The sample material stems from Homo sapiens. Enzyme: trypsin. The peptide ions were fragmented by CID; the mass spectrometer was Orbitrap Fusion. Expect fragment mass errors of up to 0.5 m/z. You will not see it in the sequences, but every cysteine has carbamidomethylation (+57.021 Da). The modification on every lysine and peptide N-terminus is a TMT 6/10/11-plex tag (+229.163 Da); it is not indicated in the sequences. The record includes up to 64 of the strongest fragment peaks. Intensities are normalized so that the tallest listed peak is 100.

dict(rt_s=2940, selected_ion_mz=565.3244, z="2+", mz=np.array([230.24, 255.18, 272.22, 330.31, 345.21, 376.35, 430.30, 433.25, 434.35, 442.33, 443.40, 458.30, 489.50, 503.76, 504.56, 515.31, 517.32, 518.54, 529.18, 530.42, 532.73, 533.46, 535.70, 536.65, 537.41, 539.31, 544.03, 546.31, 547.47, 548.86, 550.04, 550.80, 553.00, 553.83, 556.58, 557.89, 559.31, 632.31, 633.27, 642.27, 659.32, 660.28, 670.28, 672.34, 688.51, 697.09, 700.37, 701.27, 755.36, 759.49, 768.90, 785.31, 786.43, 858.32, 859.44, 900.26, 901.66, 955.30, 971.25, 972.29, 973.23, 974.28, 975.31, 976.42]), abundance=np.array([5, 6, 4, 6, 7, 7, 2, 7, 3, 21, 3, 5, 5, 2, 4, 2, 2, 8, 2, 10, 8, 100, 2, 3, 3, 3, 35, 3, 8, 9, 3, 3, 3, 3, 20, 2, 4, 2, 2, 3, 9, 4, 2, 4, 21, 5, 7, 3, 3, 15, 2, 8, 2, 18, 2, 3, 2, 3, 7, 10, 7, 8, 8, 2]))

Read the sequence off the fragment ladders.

The precursor's neutral mass is 1128.634 Da, given m/z 565.3244 and charge 2+.

y ladder from the C-terminus, baseline water + proton = 19.018:
y2 272.22: +253.20 = a mass that would fit P + R
y4 442.33: +170.11 = a mass that would fit A + V, or G + L/I
y6 672.34: +230.01 = a mass that would fit D + D, or E + T, or M + V
Last y -> MH+ (whole peptide): 457.30 = a mass that would fit D + L/I, or E + V, or M + P, or N + N, after taking off the terminal +229.16

b ions read from the N-terminal end; the starting point is a proton (1.007):
b1 345.21: +344.20 = D with the terminal +229.16
b2 458.30: +113.09 = L/I
b3 559.31: +101.01 = T
b4 688.51: +129.20 = E
b5 759.49: +70.98 = A
b6 858.32: +98.83 = V
(MH+ - H2O) less the final b ion: 253.31 = a mass that would fit P + R

Partial sequence: DLTEAV{253.20}. Leu and Ile weigh the same, so both are written L.

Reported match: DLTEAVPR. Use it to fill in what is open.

253.20 Da is PR, whose residues add up to 253.154.
Peptide mass: 1128.634 Da (calculated).

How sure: 0.99
Assigned peaks:
mz,ion
255.18,y2-17
272.22,y2
345.21,b1
430.30,a2
442.33,y4
443.40,y4 isotope
458.30,b2
556.58,prec-18^2+
559.31,b3
672.34,y6
688.51,b4
759.49,b5
858.32,b6
859.44,b6 isotope